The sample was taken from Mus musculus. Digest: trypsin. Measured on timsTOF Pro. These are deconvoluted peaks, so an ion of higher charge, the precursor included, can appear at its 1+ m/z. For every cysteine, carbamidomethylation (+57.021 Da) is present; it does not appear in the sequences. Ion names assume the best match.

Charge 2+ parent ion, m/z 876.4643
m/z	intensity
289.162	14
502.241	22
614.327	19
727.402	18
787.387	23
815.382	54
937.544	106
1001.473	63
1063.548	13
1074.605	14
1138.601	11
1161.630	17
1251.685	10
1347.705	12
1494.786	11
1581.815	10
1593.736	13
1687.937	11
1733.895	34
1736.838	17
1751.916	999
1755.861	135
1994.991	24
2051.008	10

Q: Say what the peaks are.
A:
1751.916	precursor
937.544	y8
815.382	b7
787.387	a7
614.327	y5
727.402	y6
1161.630	y10
289.162	y2
1074.605	y9
1347.705	y11
1138.601	b10
1494.786	y12
1251.685	b11
1581.815	y13

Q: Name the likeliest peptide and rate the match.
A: IGSFWSHPLLIPDNR, 0.99